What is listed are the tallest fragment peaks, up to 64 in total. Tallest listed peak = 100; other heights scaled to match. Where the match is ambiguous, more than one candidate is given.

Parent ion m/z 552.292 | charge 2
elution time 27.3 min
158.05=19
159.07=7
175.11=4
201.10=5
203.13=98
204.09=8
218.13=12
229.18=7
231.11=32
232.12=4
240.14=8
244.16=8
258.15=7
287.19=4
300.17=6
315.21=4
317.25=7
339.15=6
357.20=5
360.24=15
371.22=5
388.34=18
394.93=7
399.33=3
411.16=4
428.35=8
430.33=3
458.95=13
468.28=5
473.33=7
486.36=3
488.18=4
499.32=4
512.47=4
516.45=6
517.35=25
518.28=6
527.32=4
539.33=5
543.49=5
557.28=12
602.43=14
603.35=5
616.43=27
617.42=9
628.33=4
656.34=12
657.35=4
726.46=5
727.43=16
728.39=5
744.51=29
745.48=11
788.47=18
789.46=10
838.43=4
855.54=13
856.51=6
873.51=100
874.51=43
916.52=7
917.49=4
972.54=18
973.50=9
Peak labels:
873.51 y8
203.13 a2
874.51 y8 isotope
231.11 b2
744.51 y7
616.43 y6
517.35 y5
388.34 y4
972.54 y9
727.43 y7-NH3
360.24 b3
855.54 y8-H2O
218.13 y2
745.48 y7 isotope
973.50 y9 isotope
617.42 y6 isotope
317.25 y3
518.28 y5 isotope
726.46 y7-H2O
728.39 y7-NH3 isotope
371.22 y4-NH3
201.10 y2-NH3
488.18 b4
499.32 y5-H2O
Candidate peptides:
#1 MVEQVEAVAK - firm
Modified residues: none
Share of listed intensity explained: 65%
Cleavages seen: 8 of 9
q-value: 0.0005
Residues the ladder does not order: A9-K10

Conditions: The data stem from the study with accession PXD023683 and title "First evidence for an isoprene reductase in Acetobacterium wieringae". Sample details: organism: enrichment culture (Acetobacterium wieringae and Comamonas sp.); material: cells; medium: H2/bicarbonate minimal medium; treatment: isoprene; time: 10 days. The protease used was trypsin. Spectra were recorded on Orbitrap Fusion Lumos using HCD fragmentation. The fragment scans are low resolution (about ±0.5 m/z).